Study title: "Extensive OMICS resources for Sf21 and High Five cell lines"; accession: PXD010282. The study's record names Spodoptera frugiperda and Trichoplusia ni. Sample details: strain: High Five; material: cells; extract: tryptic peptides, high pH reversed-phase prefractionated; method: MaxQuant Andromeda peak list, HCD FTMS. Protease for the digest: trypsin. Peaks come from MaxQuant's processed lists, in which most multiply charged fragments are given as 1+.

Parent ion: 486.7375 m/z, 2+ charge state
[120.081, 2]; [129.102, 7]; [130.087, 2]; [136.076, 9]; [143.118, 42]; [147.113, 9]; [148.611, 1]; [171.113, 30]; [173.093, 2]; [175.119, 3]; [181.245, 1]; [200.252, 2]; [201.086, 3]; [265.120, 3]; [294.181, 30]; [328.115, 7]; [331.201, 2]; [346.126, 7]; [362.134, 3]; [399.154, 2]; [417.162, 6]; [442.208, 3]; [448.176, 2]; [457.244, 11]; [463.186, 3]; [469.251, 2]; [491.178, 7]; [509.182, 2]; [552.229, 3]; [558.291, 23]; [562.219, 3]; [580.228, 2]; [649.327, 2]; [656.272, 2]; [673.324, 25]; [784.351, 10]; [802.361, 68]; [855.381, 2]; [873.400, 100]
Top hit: VAEDTYFK, probability 99%
Modifications: none
Monoisotopic mass: 971.4600 Da
Cleavages seen: 7 of 7
Protein: Uncharacterized protein LOC113505174 isoform X1 (LOC113505174, A0A7E5WTD8)
Protein positions: 248-255
Residues whose order the peaks leave open: none
Fragment ions:
ion	m/z
imm F	120.08
y1-H2O	129.10
y1-NH3	130.09
imm Y	136.08
a2	143.12
y1	147.11
b2	171.11
AE-CO internal	173.09
AE internal	201.09
TY internal	265.12
y2	294.18
EDT-H2O internal	328.12
EDT internal	346.13
AEDT internal	417.16
y3	457.24
y4	558.29
y5	673.32
y6-H2O	784.35
y6	802.36
y7-H2O	855.38
y7	873.40